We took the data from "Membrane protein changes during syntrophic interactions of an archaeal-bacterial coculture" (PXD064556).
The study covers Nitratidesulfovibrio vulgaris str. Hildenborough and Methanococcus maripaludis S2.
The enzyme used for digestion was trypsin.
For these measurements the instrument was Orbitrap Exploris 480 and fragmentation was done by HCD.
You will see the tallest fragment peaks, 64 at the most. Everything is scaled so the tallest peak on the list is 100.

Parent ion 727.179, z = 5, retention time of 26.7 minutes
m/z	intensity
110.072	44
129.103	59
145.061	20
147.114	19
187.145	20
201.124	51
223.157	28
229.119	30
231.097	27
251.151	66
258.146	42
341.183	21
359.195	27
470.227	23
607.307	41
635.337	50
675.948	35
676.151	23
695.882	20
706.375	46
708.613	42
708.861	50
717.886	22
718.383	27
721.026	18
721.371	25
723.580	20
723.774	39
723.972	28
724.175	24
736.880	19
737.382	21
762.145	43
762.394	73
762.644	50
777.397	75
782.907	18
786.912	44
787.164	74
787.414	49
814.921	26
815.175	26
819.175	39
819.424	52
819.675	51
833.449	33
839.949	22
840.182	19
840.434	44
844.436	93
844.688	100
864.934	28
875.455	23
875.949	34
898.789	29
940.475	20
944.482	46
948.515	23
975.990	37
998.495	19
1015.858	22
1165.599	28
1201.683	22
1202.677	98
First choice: SGLTEVTIHGGIHPDVDTHFQVETINKVNSATSK - 0.90
Formula: C157H251N45O54
Monoisotopic mass: 3630.8278 Da
Bond coverage: 14 of 33
Species: Methanococcus maripaludis
Observed mass: 3630.859 Da
Stretches of unproven order: S1-G2, E5-V6, T7-I8, G10-H13, P14-D17, T18-H19, F20-Q21, V22-I25, N26-K27, N29-S33
Peak assignments:
110.072	44	immonium H
129.103	59	y1-H2O
145.061	20	b2
147.114	19	y1
187.145	20	none
201.124	51	none
223.157	28	none
229.119	30	none
231.097	27	none
251.151	66	none
258.146	42	b3
341.183	21	b4-H2O
359.195	27	b4
470.227	23	b5-H2O
607.307	41	y6
635.337	50	y17+++
675.948	35	none
676.151	23	none
695.882	20	y13++
706.375	46	y7
708.613	42	none
708.861	50	none
717.886	22	none
718.383	27	none
721.026	18	none
721.371	25	none
723.580	20	p-H2O^5
723.774	39	p-NH3^5
723.972	28	p-NH3^5 isotope
724.175	24	p-NH3^5 2nd isotope
736.880	19	none
737.382	21	none
762.145	43	none
762.394	73	none
762.644	50	none
777.397	75	y21+++
782.907	18	none
786.912	44	none
787.164	74	none
787.414	49	none
814.921	26	none
815.175	26	none
819.175	39	none
819.424	52	none
819.675	51	none
833.449	33	y15++
839.949	22	none
840.182	19	none
840.434	44	none
844.436	93	none
844.688	100	none
864.934	28	b17++
875.455	23	none
875.949	34	none
898.789	29	y25+++
940.475	20	none
944.482	46	y26+++
948.515	23	y9
975.990	37	none
998.495	19	none
1015.858	22	y28+++
1165.599	28	none
1201.683	22	none
1202.677	98	none